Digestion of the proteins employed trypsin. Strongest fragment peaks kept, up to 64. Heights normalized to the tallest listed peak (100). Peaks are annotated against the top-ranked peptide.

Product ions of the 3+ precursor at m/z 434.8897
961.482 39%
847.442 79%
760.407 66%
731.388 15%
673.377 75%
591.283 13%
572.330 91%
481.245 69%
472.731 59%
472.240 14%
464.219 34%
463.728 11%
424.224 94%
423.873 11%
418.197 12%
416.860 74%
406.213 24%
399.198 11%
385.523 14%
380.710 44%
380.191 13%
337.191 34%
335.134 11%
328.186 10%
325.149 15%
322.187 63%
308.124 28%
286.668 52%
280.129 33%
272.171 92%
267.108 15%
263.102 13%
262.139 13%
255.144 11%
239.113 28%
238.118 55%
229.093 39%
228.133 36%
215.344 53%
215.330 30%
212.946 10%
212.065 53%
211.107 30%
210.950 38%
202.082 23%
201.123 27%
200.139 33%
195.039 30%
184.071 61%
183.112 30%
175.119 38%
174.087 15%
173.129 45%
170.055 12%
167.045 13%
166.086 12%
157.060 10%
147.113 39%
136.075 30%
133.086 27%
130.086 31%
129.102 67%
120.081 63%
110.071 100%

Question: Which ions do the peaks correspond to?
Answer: {"y1": 166.086, "y2": 322.187, "y4": 572.330, "y4++": 286.668, "y5": 673.377, "y5++": 337.191, "y6": 760.407, "y6++": 380.710, "y7": 847.442, "y7++": 424.224, "y8": 961.482, "y8++": 481.245, "b2": 229.093, "y5-H2O++": 328.186, "y8-H2O++": 472.240, "y8-NH3++": 472.731, "b2-NH3": 212.065, "b3-NH3": 325.149, "NS-CO internal": 174.087, "NS-H2O internal": 184.071, "NL-CO internal": 200.139, "NS internal": 202.082, "NL internal": 228.133, "TH internal": 239.113, "H immonium": 110.071, "F immonium": 120.081}

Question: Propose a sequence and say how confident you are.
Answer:
  NNLNSSTHIRF (confident)

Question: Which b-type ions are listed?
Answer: b2.

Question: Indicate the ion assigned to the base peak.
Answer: m/z 110.071 is identified as H immonium, representing the immonium ion of histidine.

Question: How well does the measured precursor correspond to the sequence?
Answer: The calculated value is m/z 434.8898, and the resulting error is -0.3 ppm.

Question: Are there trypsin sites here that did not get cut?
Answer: 1, namely after R10.